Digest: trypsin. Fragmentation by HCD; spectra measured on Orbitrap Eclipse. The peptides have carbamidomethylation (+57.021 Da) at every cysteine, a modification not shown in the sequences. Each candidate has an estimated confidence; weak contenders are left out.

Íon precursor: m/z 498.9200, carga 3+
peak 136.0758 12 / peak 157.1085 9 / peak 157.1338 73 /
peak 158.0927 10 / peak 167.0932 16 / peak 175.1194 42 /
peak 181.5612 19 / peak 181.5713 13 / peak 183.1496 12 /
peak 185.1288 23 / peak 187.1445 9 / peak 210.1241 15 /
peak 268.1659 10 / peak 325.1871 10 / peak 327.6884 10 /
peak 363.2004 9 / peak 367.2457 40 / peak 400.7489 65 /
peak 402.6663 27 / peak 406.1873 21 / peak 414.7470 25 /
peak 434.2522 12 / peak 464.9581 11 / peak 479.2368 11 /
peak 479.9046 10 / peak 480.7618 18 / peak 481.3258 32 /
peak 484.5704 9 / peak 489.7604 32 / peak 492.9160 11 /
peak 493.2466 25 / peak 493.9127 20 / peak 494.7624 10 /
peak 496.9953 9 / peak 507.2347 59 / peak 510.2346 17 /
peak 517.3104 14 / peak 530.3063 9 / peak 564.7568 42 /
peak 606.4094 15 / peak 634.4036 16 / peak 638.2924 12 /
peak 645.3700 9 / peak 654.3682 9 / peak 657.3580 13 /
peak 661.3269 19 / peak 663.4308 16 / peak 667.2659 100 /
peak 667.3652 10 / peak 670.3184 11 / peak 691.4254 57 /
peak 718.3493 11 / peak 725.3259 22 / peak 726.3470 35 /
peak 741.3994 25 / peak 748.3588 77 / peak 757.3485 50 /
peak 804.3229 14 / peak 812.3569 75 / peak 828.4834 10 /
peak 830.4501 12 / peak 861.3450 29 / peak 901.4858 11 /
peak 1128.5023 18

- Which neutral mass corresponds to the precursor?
  The value is 1493.738 Da, the product of (m/z − 1.00728) and 3.

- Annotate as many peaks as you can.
  175.12 y1 +R, 406.19 y3 +AC, 507.23 y4 +T, 667.27 y5 +C, 804.32 y6 +H, 402.67 y6(2+), 861.35 y7 +G, 1128.50 y9 +PK(+42.01), 564.76 y9(2+), 367.25 b3 +RPI, 634.40 b5 +PK(+42.01), 691.43 b6 +G, 828.48 b7 +H, 414.75 b7(2+), 494.76 b8(2+) +C, 157.11 y1-H2O, 158.09 y1-NH3, 606.41 a5, 663.43 a6, 492.92 p-H2O(3+), 493.25 p-NH3(3+), 325.19 internal PK(+42.01)G

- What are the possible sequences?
  RPIPK(+42.01)GHCTACR
Certainty: 0.99

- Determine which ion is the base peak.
  m/z 667.2659 is assigned as y5, that is, the last 5 residues (CTACR), charge 1+.

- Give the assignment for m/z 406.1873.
  It is y3 at m/z 406.1873: the last 3 residues (ACR), charge 1+.

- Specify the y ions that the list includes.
  y1, y3, y4, y5, y6, y7 and y9.

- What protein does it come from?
  Acetyl-CoA carboxylase (ACC1, Q00955), residues 447 to 458.